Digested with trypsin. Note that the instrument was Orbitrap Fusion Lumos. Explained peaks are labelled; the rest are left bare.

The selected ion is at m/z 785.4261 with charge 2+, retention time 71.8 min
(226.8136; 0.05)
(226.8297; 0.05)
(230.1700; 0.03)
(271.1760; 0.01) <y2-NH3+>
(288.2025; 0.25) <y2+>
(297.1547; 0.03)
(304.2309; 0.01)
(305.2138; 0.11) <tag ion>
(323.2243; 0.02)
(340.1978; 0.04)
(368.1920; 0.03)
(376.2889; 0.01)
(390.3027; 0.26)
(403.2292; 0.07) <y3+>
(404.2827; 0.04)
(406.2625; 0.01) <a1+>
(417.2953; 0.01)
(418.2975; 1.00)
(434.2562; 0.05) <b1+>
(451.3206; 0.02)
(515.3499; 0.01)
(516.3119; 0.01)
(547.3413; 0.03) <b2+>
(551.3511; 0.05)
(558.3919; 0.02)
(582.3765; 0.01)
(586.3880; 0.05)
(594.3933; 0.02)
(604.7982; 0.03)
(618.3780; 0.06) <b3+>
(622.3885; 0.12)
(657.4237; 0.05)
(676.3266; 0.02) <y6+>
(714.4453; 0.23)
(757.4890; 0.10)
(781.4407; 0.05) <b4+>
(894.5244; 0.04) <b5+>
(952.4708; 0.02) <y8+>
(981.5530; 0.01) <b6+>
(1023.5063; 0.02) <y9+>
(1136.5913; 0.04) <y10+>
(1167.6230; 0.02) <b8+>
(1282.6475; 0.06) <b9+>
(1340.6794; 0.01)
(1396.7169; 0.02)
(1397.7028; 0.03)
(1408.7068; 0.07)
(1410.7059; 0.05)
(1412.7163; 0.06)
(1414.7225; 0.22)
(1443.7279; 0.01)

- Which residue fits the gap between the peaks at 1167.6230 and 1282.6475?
  For a gap of 115.0245, the match is aspartate (D), with residue mass 115.0269.

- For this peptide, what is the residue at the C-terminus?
  R = arginine.

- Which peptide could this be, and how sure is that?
  [TMTpro]-ELAYLSADDLR
Assignment confidence: very strong

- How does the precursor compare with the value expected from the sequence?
  Expected m/z 785.4258; deviation +0.4 ppm.

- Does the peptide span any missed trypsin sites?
  Missed cleavages: none.

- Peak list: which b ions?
  b1, b2, b3, b4, b5, b6, b8 and b9.